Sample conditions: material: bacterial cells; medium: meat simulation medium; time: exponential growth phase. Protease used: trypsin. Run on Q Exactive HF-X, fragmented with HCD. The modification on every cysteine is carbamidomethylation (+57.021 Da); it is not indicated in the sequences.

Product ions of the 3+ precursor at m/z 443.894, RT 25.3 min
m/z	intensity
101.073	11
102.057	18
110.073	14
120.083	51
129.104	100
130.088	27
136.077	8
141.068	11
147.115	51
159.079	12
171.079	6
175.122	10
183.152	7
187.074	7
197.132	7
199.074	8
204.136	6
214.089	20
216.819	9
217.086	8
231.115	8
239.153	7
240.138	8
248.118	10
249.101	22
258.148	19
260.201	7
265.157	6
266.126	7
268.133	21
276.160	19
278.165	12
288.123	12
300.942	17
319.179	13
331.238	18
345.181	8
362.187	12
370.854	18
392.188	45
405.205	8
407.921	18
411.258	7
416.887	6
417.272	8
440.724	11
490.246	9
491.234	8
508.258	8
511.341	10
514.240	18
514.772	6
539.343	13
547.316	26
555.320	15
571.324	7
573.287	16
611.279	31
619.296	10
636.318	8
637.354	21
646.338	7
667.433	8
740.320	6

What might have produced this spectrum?
- QHIEQM[Oxidation]SEAIK: almost certain, 99%

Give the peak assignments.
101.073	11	a1+
102.057	18	immonium E
110.073	14	immonium H
120.083	51	?
129.104	100	y1-H2O+
130.088	27	y1-NH3+
136.077	8	?
141.068	11	?
147.115	51	y1+
159.079	12	?
171.079	6	?
175.122	10	?
183.152	7	?
187.074	7	?
197.132	7	?
199.074	8	?
204.136	6	?
214.089	20	?
216.819	9	?
217.086	8	?
231.115	8	?
239.153	7	?
240.138	8	?
248.118	10	b2-H2O+
249.101	22	b2-NH3+
258.148	19	?
260.201	7	y2+
265.157	6	y5-H2O++
266.126	7	b2+
268.133	21	?
276.160	19	?
278.165	12	?
288.123	12	SEA internal
300.942	17	?
319.179	13	?
331.238	18	y3+
345.181	8	?
362.187	12	b3-NH3+
370.854	18	?
392.188	45	?
405.205	8	?
407.921	18	?
411.258	7	?
416.887	6	?
417.272	8	?
440.724	11	?
490.246	9	b4-H2O+
491.234	8	b4-NH3+
508.258	8	b4+
511.341	10	?
514.240	18	?
514.772	6	?
539.343	13	?
547.316	26	y5+
555.320	15	?
571.324	7	?
573.287	16	?
611.279	31	?
619.296	10	b5-NH3+
636.318	8	b5+
637.354	21	?
646.338	7	?
667.433	8	?
740.320	6	?

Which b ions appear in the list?
b2, b4 and b5.

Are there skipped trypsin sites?
None were missed.

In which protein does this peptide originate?
6-phospho-beta-glucosidase (RAK27_12910, A0AAW9K7Z4, Carnobacterium maltaromaticum), residues 409 to 419.

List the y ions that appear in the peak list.
y1, y2, y3 and y5.